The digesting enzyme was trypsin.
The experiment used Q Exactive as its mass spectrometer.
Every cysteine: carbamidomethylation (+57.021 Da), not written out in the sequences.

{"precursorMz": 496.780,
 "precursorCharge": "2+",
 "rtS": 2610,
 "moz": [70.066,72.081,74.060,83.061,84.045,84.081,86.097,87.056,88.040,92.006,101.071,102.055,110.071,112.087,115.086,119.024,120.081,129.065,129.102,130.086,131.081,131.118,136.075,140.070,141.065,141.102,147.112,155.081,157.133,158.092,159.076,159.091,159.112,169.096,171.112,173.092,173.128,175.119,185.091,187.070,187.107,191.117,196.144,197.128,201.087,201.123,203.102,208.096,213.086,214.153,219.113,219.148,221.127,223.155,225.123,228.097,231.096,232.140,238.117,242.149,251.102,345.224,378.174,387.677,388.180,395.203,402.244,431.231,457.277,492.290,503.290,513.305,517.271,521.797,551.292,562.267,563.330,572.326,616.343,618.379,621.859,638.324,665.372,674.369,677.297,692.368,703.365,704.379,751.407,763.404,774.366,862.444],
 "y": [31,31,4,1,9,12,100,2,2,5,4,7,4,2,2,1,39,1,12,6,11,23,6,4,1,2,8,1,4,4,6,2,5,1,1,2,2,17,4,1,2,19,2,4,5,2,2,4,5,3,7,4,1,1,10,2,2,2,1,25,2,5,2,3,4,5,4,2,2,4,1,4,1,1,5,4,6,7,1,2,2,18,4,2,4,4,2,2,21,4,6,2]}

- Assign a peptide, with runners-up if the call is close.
  LQISGVGYR
Confidence in the match: high

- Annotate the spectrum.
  {"imm(V)": 72.081, "imm(Q-NH3)": 84.045, "imm(L/I)": 86.097, "imm(Q)": 101.071, "imm(R-NH3)": 112.087, "imm(Y)": 136.075, "y1-NH3": 158.092, "IS-CO internal": 173.128, "y1": 175.119, "IS internal": 201.123, "a2": 214.153, "b2-NH3": 225.123, "b2": 242.149, "y3-NH3": 378.174, "y3": 395.203, "y8-H2O²⁺": 431.231, "y5": 551.292, "y6": 638.324, "y7": 751.407, "y8-NH3": 862.444}
Likely also present: ETAEAFLGR (2+), giving b2 231.096, y2 232.140, y3 345.224, y4 492.290, y5 563.330, y6 692.368, y7 763.404